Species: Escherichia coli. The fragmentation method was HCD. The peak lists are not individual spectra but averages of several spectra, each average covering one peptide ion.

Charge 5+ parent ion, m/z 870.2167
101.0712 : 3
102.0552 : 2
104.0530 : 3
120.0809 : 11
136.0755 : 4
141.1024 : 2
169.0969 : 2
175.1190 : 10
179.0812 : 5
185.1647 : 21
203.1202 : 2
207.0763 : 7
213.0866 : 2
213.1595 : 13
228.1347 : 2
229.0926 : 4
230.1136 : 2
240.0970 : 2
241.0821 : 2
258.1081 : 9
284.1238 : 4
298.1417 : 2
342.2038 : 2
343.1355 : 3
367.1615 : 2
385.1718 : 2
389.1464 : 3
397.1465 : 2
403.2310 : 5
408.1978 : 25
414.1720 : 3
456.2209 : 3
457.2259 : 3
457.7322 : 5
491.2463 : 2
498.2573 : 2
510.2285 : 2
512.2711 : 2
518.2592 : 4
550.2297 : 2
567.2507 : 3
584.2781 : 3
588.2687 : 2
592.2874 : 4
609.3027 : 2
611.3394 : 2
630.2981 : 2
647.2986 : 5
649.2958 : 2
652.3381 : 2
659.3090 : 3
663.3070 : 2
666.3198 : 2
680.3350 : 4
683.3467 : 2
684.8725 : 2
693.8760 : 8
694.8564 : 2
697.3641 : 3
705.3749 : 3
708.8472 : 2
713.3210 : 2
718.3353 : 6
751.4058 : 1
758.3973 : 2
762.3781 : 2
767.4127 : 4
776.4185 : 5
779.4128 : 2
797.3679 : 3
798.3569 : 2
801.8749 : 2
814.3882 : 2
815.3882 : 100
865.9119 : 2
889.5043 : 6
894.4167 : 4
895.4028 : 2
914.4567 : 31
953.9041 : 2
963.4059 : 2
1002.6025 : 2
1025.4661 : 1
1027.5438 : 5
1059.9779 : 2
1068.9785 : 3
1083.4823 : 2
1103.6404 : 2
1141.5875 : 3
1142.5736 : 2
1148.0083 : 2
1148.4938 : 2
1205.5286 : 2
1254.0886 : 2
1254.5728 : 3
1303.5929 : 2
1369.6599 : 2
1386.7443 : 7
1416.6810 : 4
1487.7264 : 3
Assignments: 101.0712 -> imm. Q | 102.0552 -> imm. E | 104.0530 -> imm. M | 120.0809 -> imm. F | 136.0755 -> imm. Y | 141.1024 -> int(PA-CO) | 169.0969 -> int(PA) | 175.1190 -> y(1) | 185.1647 -> a(2) | 213.1595 -> b(2) | 228.1347 -> int(NI) | 229.0926 -> int(NN) | 230.1136 -> int(QE-CO) | 240.0970 -> int(QE-H2O) | 258.1081 -> int(QE) | 298.1417 -> int(PAE) | 342.2038 -> b(3) | 343.1355 -> int(NNN) | 389.1464 -> int(QEM) | 403.2310 -> y(3) | 408.1978 -> y(7)++ | 414.1720 -> int(ANNN) | 456.2209 -> int(NNNI) | 457.2259 -> b(4) | 457.7322 -> y(8)++ | 518.2592 -> y(4) | 588.2687 -> b(5) | 647.2986 -> y(5) | 659.3090 -> b(6) | 708.8472 -> b(13)++ | 718.3353 -> y(6) | 797.3679 -> y(7)-H2O | 798.3569 -> y(7)-NH3 | 801.8749 -> b(15)++ | 815.3882 -> y(7) | 865.9119 -> b(16)++ | 894.4167 -> b(17)++ | 914.4567 -> y(8) | 1025.4661 -> b(19)++ | 1027.5438 -> y(9) | 1059.9779 -> b(20)-H2O++ | 1068.9785 -> b(20)++ | 1141.5875 -> y(10) | 1142.5736 -> y(10) isotope | 1254.0886 -> b(23)++ | 1254.5728 -> b(23)++ isotope | 1303.5929 -> b(12) | 1369.6599 -> y(12) | 1416.6810 -> b(13) | 1487.7264 -> b(14)
Peptide call: IVEDMASGLSHYLADQGFDSLQEMVGLANNNIVPAEDLDR
Reliability: 0.99
Other contenders: none
Mods: none
Chemical formula: C186H292N50O66S2
Share of listed intensity explained: 72%
Bonds covered: 24 of 39
Source protein: NAD-dependent dihydropyrimidine dehydrogenase subunit PreA (preA, P25889)
Location: 292-331
Order not fixed by the main ion series: I1-V2, S7-Y12, F18-D19, L21-E23, M24-A28, L38-D39